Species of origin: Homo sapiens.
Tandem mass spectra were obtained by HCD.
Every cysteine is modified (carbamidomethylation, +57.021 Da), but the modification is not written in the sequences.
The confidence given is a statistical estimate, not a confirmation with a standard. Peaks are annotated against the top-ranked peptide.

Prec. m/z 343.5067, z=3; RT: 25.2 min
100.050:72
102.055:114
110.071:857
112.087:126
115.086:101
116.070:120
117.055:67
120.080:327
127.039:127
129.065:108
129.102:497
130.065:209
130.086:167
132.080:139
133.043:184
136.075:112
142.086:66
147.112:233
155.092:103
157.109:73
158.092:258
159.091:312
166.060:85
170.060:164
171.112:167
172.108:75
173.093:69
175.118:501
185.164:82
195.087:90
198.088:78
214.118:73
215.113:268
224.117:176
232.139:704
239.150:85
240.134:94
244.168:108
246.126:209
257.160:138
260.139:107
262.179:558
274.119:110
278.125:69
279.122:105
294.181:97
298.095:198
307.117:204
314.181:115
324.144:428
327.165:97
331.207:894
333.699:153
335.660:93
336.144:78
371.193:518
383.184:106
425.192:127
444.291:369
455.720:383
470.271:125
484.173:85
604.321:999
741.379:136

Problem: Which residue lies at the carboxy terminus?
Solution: That is arginine (R).

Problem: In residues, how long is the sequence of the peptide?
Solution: Residue count: 8.

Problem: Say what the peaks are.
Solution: y1 (175.118), y2 (232.139), y3 (331.207), y4 (444.291), y5 (604.321), y6 (741.379), y6^2+ (371.193), b3 (425.192), y1-H2O (157.109), y1-NH3 (158.092), y2-NH3 (215.113), y3-NH3 (314.181), y7-NH3^2+ (455.720), a2 (260.139), int(CI-CO) (246.126), int(CI) (274.119), int(HC) (298.095), int(WH) (324.144), int(WHC) (484.173), immonium H (110.071), immonium R-NH3 (112.087), immonium C(cam) (133.043), immonium W (159.091)

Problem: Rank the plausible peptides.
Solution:
  TWHCIVGR (confident)

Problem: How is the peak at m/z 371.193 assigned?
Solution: For m/z 371.193, the assignment is y6^2+: the last 6 residues (HCIVGR), charge 2+.

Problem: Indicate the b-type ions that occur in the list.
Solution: b3.